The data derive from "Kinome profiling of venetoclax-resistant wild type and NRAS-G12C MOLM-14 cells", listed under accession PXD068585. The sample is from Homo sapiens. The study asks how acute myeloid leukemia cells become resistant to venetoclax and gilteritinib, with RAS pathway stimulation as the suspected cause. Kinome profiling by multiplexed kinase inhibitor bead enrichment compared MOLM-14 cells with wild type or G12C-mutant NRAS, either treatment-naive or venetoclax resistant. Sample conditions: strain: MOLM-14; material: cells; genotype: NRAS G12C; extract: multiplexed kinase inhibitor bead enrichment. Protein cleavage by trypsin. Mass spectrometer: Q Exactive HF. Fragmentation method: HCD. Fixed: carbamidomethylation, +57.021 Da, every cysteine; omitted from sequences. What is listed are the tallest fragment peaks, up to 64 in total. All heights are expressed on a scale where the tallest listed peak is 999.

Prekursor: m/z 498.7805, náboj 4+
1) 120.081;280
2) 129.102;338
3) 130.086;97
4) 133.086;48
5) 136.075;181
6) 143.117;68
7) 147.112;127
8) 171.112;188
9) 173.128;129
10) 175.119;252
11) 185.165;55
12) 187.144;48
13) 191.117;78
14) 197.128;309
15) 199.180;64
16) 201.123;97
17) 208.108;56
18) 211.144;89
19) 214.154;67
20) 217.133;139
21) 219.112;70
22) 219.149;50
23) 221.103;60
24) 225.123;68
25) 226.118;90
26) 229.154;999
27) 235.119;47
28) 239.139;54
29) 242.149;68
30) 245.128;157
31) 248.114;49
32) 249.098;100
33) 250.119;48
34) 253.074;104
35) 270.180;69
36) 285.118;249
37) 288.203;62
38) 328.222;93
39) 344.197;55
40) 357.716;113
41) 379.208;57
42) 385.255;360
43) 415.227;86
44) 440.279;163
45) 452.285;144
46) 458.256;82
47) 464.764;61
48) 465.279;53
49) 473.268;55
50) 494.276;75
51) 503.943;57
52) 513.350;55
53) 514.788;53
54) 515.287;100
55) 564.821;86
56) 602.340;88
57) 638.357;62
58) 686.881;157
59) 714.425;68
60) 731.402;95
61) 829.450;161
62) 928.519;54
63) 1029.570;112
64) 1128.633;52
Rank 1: QLLQHPFVTVDSNKPIR
Conf.: firm
Could also be: none
Molecular formula: C90H146N26O25; Precursor error: -1.2 ppm; Cleavages seen: 13 of 16; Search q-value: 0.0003; Protein's organism: Homo sapiens; Cleavage: one end was not made by the enzyme
Fragment assignments: Imm-F 120.081, y1+ 175.119, a2+ 214.154, b2-NH3+ 225.123, b2+ 242.149, y2+ 288.203, PFV internal 344.197, y6++ 357.716, LQH internal 379.208, y3+ 385.255, y7++ 415.227, y12+++ 458.256, y8++ 464.764, b4-H2O+ 465.279, b8-H2O++ 473.268, prec-H2O++++ 494.276, y13+++ 503.943, y4+ 513.350, y9++ 515.287, y10++ 564.821, b5-H2O+ 602.340, y11++ 638.357, y12++ 686.881, y6+ 714.425, y7+ 829.450, y8+ 928.519, y9+ 1029.570, y10+ 1128.633